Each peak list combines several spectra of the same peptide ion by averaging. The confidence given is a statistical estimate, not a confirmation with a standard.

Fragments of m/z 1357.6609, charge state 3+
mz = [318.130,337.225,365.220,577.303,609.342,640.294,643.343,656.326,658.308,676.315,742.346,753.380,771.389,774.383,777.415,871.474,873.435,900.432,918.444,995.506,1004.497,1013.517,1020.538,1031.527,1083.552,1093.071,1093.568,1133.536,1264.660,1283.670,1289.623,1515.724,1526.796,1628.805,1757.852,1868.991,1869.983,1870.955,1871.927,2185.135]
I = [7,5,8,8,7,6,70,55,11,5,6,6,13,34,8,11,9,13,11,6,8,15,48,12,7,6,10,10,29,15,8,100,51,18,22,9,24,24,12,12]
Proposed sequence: TTDVTGTIELPEGVEMVM(+15.99)PGDNIKM(+15.99)VVTLIHPIAMDDG, 0.15; else TTDVTGTIELPEGVEMVMPGDNIKM(+15.99)VVTLIHPIAM(+15.99)DDG, 0.10; else TTDVTGTIELPEGVEM(+15.99)VMPGDNIKM(+15.99)VVTLIHPIAMDDG, 0.10; else TTDVTGTIELPEGVEM(+15.99)VM(+15.99)PGDNIKMVVTLIHPIAMDDG, 0.10
Identified fragments (top candidate): 318.130 = b3, 658.308 = b7-H2O, 676.315 = b7, 771.389 = b8-H2O, 900.432 = b9-H2O, 918.444 = b9, 1013.517 = b10-H2O, 1031.527 = b10

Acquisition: Organism: Escherichia coli. These are HCD spectra.